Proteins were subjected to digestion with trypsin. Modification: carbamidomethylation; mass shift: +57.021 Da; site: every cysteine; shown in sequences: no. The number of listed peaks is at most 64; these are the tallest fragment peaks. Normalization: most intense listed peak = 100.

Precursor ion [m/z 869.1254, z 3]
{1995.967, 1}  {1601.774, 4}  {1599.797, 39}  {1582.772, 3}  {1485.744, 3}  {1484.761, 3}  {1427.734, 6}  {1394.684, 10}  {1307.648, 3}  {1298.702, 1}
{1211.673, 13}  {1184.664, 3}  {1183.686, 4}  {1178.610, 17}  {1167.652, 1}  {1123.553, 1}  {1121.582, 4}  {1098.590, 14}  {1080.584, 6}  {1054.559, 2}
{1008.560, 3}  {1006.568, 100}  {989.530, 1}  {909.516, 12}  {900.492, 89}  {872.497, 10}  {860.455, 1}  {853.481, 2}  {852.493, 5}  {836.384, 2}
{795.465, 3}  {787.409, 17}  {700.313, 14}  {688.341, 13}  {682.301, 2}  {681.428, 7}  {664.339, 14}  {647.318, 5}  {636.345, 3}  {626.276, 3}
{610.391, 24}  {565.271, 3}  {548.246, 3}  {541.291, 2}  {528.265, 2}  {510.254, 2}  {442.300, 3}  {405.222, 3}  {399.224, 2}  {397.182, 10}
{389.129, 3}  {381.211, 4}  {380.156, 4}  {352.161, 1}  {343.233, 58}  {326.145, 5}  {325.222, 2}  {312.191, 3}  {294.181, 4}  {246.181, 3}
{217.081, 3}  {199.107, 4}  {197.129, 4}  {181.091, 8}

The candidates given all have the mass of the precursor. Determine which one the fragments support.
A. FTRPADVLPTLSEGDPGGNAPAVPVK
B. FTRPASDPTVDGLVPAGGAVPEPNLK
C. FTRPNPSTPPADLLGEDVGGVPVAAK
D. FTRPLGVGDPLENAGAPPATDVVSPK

FTRPADVLPTLSEGDPGGNAPAVPVK, labeled A. Looking at matched b and y ions, we get 24 for A, 1 for B, 4 for C and 2 for D.

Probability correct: 99%
Assignments:
mz,ion
1006.568,y11
900.492,b8
343.233,y3
1599.797,b15
610.391,y6
787.409,b7
1178.610,y13
1098.590,b10
688.341,b6
1211.673,b11
909.516,y10
872.497,a8
1394.684,y15
397.182,internal-PGGNA
681.428,y7
1080.584,b10-H2O
1427.734,b13
852.493,y9
326.145,internal-PGGN
197.129,internal-VP
199.107,internal-PT
294.181,internal-LPT-H2O
1121.582,y12
1183.686,a11
1307.648,y14
389.129,internal-SEGD
246.181,y2
312.191,internal-LPT
442.300,y4
405.222,b3
795.465,y8
217.081,internal-SE
1582.772,b15-NH3
1484.761,b14
528.265,internal-PTLSE
399.224,internal-ADVL
541.291,b10-NH3^2
325.222,y3-H2O
1995.967,b20
1123.553,b23-NH3^2
1298.702,b12
989.530,y11-NH3